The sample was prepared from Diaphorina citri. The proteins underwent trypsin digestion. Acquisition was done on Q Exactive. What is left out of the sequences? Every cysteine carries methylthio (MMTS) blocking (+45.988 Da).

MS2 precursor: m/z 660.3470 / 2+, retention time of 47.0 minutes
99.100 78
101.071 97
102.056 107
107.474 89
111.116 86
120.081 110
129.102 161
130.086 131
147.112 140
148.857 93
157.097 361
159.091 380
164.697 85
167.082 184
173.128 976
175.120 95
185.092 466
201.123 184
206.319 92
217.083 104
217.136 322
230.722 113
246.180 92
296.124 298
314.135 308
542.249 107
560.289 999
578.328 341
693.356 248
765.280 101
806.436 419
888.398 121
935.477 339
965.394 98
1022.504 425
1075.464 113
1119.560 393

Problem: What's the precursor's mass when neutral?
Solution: Evaluating 2 × (m/z − 1.00728) gives 1318.679 Da.

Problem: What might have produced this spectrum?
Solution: SIPSEIDGFQVK
Certainty: high

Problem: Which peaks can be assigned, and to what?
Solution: imm. Q 101.071 | imm. E 102.056 | imm. F 120.081 | y1-H2O 129.102 | y1-NH3 130.086 | y1 147.112 | int(PS-CO) 157.097 | int(PS-H2O) 167.082 | a2 173.128 | int(PS) 185.092 | b2 201.123 | y2 246.180 | int(PSE-H2O) 296.124 | int(PSE) 314.135 | y10^2 560.289 | y5 578.328 | y6 693.356 | y7 806.436 | y8 935.477 | y9 1022.504 | y10 1119.560

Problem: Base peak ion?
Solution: m/z 560.289 is labelled y10^2, which refers to the last 10 residues (PSEIDGFQVK), charge 2+.

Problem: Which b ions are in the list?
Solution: b2.

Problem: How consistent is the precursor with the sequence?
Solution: Theory gives m/z 660.3457; the error is then +1.9 ppm.